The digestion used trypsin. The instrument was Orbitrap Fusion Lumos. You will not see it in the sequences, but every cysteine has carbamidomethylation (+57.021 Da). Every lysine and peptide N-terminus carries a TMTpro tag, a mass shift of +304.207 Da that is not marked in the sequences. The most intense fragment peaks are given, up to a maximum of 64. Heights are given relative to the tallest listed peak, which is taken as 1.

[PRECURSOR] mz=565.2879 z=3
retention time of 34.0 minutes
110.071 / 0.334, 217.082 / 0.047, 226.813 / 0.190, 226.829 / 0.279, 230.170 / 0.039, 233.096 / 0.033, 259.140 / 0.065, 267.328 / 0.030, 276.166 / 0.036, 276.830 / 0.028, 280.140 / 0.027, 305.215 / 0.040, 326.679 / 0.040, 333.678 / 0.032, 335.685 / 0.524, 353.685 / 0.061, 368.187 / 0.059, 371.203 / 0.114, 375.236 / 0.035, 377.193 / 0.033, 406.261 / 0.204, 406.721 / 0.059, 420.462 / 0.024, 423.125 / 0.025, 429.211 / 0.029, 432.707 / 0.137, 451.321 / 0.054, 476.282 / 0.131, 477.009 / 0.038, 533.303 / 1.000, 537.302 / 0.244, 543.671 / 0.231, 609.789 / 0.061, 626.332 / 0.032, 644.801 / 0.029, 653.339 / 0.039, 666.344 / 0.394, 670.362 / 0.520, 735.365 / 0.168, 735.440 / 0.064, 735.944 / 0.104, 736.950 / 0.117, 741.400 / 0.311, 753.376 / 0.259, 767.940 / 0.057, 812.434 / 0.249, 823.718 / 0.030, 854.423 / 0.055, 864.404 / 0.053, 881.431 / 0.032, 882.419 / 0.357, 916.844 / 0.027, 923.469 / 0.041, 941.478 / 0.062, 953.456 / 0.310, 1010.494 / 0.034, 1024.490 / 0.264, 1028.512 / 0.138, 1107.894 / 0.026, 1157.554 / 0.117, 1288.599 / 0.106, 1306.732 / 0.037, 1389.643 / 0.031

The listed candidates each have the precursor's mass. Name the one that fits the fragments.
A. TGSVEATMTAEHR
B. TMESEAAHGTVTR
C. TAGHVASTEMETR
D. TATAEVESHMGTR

Final answer: B, TMESEAAHGTVTR.

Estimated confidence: 99%
Peaks accounted for: y2 = 276.166; y3 = 375.236; y4 = 476.282; y5 = 533.303; y6 = 670.362; y6++ = 335.685; y7 = 741.400; y7++ = 371.203; y8 = 812.434; y8++ = 406.721; y9 = 941.478; y10 = 1028.512; y11 = 1157.554; y12 = 1288.599; y12++ = 644.801; b1 = 406.261; b2 = 537.302; b3 = 666.344; b4 = 753.376; b5 = 882.419; b6 = 953.456; b7 = 1024.490; b9++ = 609.789; y2-NH3 = 259.140; y6-NH3 = 653.339; y6-H2O++ = 326.679; y9-H2O = 923.469; y10-H2O = 1010.494; b4-H2O = 735.365; b5-H2O = 864.404; a5 = 854.423; int. ES = 217.082; int. AAH = 280.140; imm. H = 110.071; whole tag = 305.215